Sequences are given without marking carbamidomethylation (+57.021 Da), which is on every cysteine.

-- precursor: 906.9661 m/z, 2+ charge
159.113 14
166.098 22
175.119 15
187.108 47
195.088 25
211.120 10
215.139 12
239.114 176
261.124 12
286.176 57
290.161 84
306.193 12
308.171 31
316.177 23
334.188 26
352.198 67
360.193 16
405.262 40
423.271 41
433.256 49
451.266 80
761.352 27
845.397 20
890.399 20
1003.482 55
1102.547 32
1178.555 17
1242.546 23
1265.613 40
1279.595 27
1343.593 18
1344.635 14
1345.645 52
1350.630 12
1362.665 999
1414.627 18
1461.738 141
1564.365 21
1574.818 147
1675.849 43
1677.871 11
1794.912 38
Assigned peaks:
ion	m/z
y1	175.119
a2	211.120
internal TL	215.139
b2	239.114
internal PY	261.124
b3-H2O	334.188
b3	352.198
internal VPY	360.193
a4	423.271
b4-H2O	433.256
b4	451.266
y7	761.352
y8	890.399
y9	1003.482
y10	1102.547
y11	1265.613
y12-NH3	1345.645
y12	1362.665
y13	1461.738
y14	1574.818
Ranking:
* HTLVPYVIEQTGNGER | 0.99
Mods: none | Molecular formula: C79H125N23O26 | Error: +0.6 ppm | Share of listed intensity explained: 77% | Bond coverage: 9 of 15 | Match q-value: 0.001 | Order not fixed by the main ion series: H1-T2, Q10-E15

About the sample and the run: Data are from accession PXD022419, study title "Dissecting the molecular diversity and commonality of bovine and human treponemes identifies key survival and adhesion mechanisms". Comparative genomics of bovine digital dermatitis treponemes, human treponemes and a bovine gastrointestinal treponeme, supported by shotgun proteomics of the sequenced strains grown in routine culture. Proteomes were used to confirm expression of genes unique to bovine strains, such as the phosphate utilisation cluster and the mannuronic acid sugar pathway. Conditions of this sample: organism: Treponema phagedenis; material: cell pellet. The proteins were cleaved with trypsin. The instrument in this experiment was Q Exactive.